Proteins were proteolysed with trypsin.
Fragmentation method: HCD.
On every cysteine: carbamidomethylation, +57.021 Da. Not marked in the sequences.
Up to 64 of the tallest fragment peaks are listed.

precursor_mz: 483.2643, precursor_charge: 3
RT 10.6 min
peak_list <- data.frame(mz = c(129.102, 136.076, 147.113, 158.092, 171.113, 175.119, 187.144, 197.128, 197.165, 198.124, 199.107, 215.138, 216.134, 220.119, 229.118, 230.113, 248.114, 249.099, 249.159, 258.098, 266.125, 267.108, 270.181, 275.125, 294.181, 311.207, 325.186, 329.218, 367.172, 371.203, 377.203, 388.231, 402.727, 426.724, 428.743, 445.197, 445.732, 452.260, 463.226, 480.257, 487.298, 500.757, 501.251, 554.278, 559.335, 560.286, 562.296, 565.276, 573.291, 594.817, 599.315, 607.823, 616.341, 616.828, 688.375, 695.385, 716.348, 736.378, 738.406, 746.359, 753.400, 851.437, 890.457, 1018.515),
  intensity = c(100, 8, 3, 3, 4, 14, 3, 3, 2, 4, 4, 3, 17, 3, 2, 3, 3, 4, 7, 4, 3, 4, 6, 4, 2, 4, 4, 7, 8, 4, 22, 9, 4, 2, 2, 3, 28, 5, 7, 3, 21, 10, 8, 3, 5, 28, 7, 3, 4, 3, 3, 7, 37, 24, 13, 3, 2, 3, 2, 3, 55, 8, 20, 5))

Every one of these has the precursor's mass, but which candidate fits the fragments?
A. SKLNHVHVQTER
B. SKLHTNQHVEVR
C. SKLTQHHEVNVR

It is C, SKLTQHHEVNVR. Series b and y, matched ions: 5 for A, 5 for B and 14 for C.

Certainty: almost certain, 99%
Assignments: 158.092: y1-NH3 | 175.119: y1 | 187.144: int LT-CO | 197.128: int LT-H2O | 198.124: b2-H2O | 199.107: b2-NH3 | 215.138: int LT | 216.134: b2 | 229.118: int EV | 230.113: int TQ | 249.099: int HE-H2O | 266.125: int QH | 267.108: int HE | 275.125: int HH | 311.207: b3-H2O | 329.218: b3 | 367.172: int TQH | 371.203: y3-NH3 | 377.203: y6^2+ | 388.231: y3 | 445.732: y7^2+ | 480.257: int LTQH | 487.298: y4 | 500.757: y8-H2O^2+ | 501.251: y8-NH3^2+ | 560.286: y9^2+ | 599.315: y5-NH3 | 607.823: y10-H2O^2+ | 616.341: y5 | 616.828: y10^2+ | 695.385: b6 | 736.378: y6-NH3 | 753.400: y6 | 890.457: y7 | 1018.515: y8